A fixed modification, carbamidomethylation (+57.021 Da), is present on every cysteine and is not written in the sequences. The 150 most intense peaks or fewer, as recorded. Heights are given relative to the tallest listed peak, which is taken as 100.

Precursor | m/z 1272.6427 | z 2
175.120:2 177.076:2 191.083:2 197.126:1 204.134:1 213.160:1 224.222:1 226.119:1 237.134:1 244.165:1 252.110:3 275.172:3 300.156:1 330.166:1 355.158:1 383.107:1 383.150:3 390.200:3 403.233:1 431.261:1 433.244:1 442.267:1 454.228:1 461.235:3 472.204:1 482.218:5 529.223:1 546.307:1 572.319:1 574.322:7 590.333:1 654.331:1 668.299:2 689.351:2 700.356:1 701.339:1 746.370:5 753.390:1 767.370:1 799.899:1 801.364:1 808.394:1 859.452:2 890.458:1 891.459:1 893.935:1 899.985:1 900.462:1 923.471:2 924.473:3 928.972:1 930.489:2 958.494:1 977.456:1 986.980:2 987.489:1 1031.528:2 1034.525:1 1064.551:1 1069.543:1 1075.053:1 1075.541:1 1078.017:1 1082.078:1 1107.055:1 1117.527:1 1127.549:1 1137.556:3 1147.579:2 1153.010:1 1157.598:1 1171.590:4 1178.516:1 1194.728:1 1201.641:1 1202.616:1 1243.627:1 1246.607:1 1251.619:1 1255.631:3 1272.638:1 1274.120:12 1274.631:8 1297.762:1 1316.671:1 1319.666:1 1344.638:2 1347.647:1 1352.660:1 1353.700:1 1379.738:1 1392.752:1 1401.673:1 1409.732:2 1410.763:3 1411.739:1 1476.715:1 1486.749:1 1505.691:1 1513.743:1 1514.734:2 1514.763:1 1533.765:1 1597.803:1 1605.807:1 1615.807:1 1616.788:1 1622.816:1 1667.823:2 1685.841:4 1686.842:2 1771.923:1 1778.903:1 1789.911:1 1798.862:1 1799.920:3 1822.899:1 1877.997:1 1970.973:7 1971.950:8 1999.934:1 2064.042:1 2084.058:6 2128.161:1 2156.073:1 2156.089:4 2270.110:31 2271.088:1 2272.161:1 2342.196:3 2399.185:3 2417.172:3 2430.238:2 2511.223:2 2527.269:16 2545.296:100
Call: GGHMVWVRPDHAGLTALGDLADAGK 99%
Elemental formula: C111H174N34O33S | Intensity explained: 30% | Cleavages seen: 19 of 24 | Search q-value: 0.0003 | Taxon: Streptomyces rimosus | Observed mass: 2543.271 Da | Order taken from the database: P9-D10, H11-A12, G13-L14, G24-K25
Ion assignments: 204.134 y2; 252.110 b3; 275.172 y3; 300.156 int DLA; 355.158 a4; 383.150 b4; 390.200 y4; 461.235 y5; 482.218 b5; 574.322 y6; 668.299 b6; 689.351 y7; 746.370 y8; 767.370 b7; 859.452 y9; 891.459 b17-NH3^2+; 923.471 b8; 930.489 y10; 1031.528 y11; 1069.543 b21-NH3^2+; 1117.527 b10-H2O; 1201.641 y13; 1272.638 precursor^2+; 1409.732 y15; 1513.743 b14; 1667.823 b16-H2O; 1685.841 b16; 1686.842 b16 isotope; 1970.973 b19; 2084.058 b20; 2270.110 b22; 2430.238 y23

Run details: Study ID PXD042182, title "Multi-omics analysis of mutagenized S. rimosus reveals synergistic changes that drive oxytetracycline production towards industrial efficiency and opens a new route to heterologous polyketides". The sample is from Streptomyces rimosus subsp. rimosus. Recorded for this sample: material: cells. Proteins were digested with trypsin. Measured on Q Exactive HF. Charge deconvolution was applied to those fragments whose charge was readable.